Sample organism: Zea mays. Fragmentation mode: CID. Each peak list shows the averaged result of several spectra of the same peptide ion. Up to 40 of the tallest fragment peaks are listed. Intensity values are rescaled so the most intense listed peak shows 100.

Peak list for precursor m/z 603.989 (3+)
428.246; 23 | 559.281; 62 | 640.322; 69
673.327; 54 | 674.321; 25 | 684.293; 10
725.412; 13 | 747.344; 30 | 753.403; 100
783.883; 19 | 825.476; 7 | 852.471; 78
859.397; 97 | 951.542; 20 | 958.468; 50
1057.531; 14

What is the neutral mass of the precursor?
It comes to 1808.945 Da, via (m/z − 1.00728) × 3.

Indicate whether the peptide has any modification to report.
The answer is no.

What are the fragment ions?
b4 = 428.246 | y4 = 559.281 | b6 = 640.322 | y5 = 673.327 | y5 isotope = 674.321 | a7 = 725.412 | b7 = 753.403 | b8 = 852.471 | y6 = 859.397 | b9 = 951.542 | y7 = 958.468 | y8 = 1057.531

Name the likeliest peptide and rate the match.
KEGLPDIVVWNPWEK
Match confidence: 99%